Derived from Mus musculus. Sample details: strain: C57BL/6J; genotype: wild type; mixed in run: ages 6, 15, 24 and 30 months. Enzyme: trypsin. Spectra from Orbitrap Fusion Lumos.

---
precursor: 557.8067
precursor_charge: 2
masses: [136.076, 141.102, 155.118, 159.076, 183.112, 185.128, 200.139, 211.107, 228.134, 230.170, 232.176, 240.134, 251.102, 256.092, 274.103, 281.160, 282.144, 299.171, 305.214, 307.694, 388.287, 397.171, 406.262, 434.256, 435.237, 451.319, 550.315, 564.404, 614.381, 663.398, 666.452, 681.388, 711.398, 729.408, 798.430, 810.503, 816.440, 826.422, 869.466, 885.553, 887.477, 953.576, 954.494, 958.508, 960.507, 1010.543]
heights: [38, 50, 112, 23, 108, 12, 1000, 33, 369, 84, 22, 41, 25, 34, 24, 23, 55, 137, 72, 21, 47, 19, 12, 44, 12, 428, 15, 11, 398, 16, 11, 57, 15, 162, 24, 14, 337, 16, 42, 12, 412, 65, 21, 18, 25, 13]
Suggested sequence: NIASDYK(+304.21) (0.99)
Calculated mass: 1113.5991 Da
Matched intensity: 81%
Bonds covered: 5 of 6
From protein: Nebulin (Neb, A0A571BF58)
Residues: 1320-1326
Precursor neutral mass: 1113.599 Da
Residues whose order the peaks leave open: N1-I2
Matched peaks: 136.076 is imm Y, 159.076 is internal-AS, 185.128 is internal-IA, 200.139 is a2, 211.107 is b2-NH3, 228.134 is b2, 256.092 is internal-ASD-H2O, 274.103 is internal-ASD, 281.160 is b3-H2O, 282.144 is b3-NH3, 299.171 is b3, 305.214 is tag ion, 435.237 is y5-H2O^2+, 451.319 is y1, 614.381 is y2, 711.398 is y3-H2O, 729.408 is y3, 798.430 is y4-H2O, 816.440 is y4, 869.466 is y5-H2O, 887.477 is y5